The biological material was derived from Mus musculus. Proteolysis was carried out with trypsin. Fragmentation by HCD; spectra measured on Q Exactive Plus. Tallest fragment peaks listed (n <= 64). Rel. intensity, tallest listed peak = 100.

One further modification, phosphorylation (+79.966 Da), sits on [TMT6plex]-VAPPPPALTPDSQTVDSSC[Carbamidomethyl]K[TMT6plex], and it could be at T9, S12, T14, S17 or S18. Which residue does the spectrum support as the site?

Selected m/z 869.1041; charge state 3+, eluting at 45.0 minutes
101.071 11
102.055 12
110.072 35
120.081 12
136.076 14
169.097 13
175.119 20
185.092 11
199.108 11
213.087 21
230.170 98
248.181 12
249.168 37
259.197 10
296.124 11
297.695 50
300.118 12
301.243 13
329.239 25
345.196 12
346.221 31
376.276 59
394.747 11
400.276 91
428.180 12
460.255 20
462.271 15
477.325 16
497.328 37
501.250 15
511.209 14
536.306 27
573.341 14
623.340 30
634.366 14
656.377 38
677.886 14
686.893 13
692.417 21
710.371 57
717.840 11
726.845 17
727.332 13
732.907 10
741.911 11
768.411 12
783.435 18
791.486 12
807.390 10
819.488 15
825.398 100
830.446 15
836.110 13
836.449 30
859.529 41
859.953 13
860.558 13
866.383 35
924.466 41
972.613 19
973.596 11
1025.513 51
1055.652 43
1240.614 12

The site turns out to be T9: [TMT6plex]-VAPPPPALT[Phospho]PDSQTVDSSC[Carbamidomethyl]K[TMT6plex]. ion(s): y11++ at 726.845 and y9 at 1240.614 | fits: T9 | does not fit: S12. Modification at T9 explains y11++ at 726.845, y7 at 1025.513 and y9 at 1240.614; modification at T14 does not. The fragment evidence, y4 at 710.371, y5 at 825.398 and y7 at 1025.513, agrees with T9 but not with S17.

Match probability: 0.99
Marked peaks:
y5: 825.398
whole tag: 230.170
b2: 400.276
y1: 376.276
y4: 710.371
y7: 1025.513
b9-H3PO4: 1055.652
y6: 924.466
b7: 859.529
b3: 497.328
precursor-H3PO4+++: 836.449
y3: 623.340
y2: 536.306
b1: 329.239
int(PD): 213.087
int(PPPPA): 460.255
b8: 972.613
y11++: 726.845
int(PPPPAL): 573.341
a1: 301.243
int(AP): 169.097
int(PDSQ): 428.180
int(PDS): 300.118
y9: 1240.614
imm Q: 101.071
int(PD-CO): 185.092
y11-H2O++: 717.840
y5-H2O: 807.390